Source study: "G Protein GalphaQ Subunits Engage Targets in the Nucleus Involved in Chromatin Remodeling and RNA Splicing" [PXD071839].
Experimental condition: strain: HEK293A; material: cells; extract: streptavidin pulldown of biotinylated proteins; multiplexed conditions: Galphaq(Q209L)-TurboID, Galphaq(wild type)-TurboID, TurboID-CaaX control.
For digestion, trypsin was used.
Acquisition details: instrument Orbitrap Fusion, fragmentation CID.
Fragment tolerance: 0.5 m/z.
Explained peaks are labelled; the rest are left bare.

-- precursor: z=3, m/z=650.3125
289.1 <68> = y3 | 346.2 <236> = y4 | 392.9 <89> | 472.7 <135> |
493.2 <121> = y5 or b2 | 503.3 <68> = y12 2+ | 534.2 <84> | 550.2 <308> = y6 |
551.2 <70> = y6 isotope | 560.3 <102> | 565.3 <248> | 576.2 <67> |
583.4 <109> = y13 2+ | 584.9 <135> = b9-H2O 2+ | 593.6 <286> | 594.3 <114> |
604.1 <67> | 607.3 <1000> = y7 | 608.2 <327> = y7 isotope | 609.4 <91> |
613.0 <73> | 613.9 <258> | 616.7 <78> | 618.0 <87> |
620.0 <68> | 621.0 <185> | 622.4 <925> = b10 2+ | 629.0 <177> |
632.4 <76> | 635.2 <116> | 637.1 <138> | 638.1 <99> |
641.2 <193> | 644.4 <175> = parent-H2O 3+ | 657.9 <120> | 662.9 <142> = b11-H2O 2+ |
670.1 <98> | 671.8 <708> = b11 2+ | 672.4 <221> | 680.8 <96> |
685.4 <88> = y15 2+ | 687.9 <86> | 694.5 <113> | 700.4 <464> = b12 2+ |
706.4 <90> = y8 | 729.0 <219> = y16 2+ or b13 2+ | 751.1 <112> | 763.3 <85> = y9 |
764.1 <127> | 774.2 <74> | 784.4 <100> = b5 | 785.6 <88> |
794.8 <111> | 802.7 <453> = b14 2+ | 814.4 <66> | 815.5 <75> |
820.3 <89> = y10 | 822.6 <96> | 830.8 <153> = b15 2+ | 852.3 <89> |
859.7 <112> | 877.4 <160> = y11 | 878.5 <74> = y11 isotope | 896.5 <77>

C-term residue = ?
That is arginine (R).

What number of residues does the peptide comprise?
Residue count: 18.

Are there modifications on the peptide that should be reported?
Yes, it has a TMTpro tag on the N-terminus and carbamidomethylation on C6.

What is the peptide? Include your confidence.
[+304.2071]-STSGFC[+57.0215]QGGGVGGFGGGR
Match confidence: 99%

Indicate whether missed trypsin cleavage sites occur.
No missed cleavages.

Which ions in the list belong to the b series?
b5, b10, b11, b12, b14 and b15.